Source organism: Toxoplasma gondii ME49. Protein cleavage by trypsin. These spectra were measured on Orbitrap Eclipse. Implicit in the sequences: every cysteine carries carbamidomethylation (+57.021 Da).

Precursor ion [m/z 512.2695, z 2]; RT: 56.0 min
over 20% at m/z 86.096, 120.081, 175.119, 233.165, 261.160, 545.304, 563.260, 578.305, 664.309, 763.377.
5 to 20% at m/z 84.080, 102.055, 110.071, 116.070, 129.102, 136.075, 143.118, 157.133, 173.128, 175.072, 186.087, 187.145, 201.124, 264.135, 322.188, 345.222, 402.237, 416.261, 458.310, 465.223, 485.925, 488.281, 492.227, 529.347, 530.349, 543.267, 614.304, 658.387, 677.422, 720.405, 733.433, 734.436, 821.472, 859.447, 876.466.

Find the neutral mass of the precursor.
Applying (m/z − 1.00728) × 2 yields 1022.524 Da.

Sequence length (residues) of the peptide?
9 residues long.

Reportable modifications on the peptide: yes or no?
No.

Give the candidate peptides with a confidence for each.
* FLVTAAMDR (confidence 99%)

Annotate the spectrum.
175.119: y1
492.227: y4
563.260: y5
664.309: y6
763.377: y7
876.466: y8
261.160: b2
233.165: a2
173.128: internal-VT-28
201.124: internal-VT
86.096: imm L/I
120.081: imm F

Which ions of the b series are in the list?
b2.

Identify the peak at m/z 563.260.
m/z 563.260 is labelled y5, which refers to the last 5 residues (AAMDR), charge 1+.

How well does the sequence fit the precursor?
That is an error of +2.5 ppm, since the calculated m/z is 512.2682.